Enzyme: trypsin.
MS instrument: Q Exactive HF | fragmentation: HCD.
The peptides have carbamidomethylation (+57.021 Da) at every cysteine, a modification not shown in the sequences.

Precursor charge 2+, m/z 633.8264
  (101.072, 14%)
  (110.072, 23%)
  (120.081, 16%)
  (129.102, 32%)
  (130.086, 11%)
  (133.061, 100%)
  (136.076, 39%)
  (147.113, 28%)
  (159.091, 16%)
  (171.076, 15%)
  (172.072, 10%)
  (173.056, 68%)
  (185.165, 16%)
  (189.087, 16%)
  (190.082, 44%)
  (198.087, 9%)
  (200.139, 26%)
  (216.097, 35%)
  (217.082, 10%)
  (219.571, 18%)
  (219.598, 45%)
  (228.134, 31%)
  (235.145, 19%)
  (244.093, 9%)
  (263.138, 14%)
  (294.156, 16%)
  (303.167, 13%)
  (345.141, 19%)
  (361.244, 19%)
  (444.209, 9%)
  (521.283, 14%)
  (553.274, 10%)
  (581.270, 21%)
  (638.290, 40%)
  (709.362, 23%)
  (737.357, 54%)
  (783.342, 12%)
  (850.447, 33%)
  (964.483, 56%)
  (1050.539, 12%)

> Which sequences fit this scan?
SEQVHGVINLGN (firm)

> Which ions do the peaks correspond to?
  133.061 y1
  173.056 y2-NH3
  964.483 b9
  737.357 b7
  190.082 y2
  638.290 b6
  850.447 b8
  228.134 int(QV)
  200.139 int(QV-CO)
  709.362 a7
  110.072 immonium H
  581.270 b5
  345.141 b3
  294.156 int(VHG)
  189.087 a2
  101.072 immonium Q
  303.167 y3
  553.274 a5
  172.072 y2-H2O
  217.082 b2
  444.209 b4

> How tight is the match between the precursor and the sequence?
The calculated m/z comes out at 633.8255, for an error of +1.4 ppm.